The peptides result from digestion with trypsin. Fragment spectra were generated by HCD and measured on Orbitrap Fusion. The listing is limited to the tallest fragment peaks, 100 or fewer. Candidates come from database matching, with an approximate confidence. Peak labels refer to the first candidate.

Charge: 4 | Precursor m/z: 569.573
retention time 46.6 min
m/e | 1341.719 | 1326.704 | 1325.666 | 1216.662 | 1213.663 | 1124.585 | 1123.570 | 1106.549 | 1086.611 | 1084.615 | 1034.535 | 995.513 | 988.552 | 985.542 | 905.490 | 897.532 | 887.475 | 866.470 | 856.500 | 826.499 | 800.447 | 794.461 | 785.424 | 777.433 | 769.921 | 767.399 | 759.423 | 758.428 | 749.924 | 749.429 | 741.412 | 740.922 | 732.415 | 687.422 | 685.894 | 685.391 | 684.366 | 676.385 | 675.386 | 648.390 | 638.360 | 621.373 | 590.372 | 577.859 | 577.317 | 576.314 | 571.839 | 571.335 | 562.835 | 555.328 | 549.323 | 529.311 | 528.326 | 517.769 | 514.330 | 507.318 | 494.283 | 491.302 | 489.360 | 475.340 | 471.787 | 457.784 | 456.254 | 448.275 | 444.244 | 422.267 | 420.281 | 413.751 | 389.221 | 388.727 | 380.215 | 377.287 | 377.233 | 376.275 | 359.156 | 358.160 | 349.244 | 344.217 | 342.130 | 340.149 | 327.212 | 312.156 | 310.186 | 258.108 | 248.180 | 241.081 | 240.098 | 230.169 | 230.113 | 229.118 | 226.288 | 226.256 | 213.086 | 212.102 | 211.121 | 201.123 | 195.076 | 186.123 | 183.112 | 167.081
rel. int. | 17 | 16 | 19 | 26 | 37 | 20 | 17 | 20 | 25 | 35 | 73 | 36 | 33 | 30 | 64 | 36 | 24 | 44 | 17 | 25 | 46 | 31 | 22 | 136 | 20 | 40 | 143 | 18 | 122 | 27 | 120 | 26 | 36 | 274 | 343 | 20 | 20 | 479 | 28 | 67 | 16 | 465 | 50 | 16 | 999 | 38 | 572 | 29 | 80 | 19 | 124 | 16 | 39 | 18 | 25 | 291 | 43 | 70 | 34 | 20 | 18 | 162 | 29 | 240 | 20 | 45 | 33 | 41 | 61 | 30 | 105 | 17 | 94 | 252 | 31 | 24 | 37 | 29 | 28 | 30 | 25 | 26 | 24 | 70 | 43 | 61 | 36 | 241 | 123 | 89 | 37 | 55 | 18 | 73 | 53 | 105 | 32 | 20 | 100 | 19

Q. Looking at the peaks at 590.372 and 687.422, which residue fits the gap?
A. The spacing of 97.050 matches proline (P), whose residue mass is 97.053.

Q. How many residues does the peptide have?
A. The peptide has 16 residues.

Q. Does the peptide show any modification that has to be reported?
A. Yes. Modification(s): a TMT 6/10/11-plex tag on the N-terminus and a TMT 6/10/11-plex tag on K16.

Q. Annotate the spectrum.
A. 183.112 is internal VT-H2O; 201.123 is internal VT; 212.102 is internal TQ-H2O; 229.118 is internal EV; 230.113 is internal TQ; 230.169 is cleaved tag; 240.098 is internal QE-H2O; 258.108 is internal QE; 312.156 is internal PVD; 327.212 is internal VAR; 340.149 is internal EVE-H2O; 344.217 is y4 2+; 349.244 is a1; 358.160 is internal EVE; 359.156 is internal TQE; 376.275 is y1; 413.751 is y5-NH3 2+; 420.281 is a2; 422.267 is y5 2+; 448.275 is b2; 456.254 is internal EVAR; 457.784 is y6 2+; 491.302 is y2; 507.318 is y7 2+; 549.323 is a3; 562.835 is y8-H2O 2+; 571.839 is y8 2+; 577.317 is b3; 590.372 is y3; 621.373 is y9 2+; 648.390 is a4; 676.385 is b4; 685.894 is y10 2+; 687.422 is y4; 740.922 is y11-H2O 2+; 741.412 is y11-NH3 2+; 749.924 is y11 2+; 759.423 is b5-H2O; 777.433 is b5; 800.447 is y12 2+; 826.499 is y5-NH3; 887.475 is b6-H2O; 897.532 is y6-NH3; 905.490 is b6; 1034.535 is b7

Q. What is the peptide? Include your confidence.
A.
1) [TMT6plex]-FAEVTQEVEVARPVDK[TMT6plex] | 99%

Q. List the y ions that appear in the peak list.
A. y1, y2, y3, y4, y5, y6, y7, y8, y9, y10, y11 and y12.

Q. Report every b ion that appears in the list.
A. b2, b3, b4, b5, b6 and b7.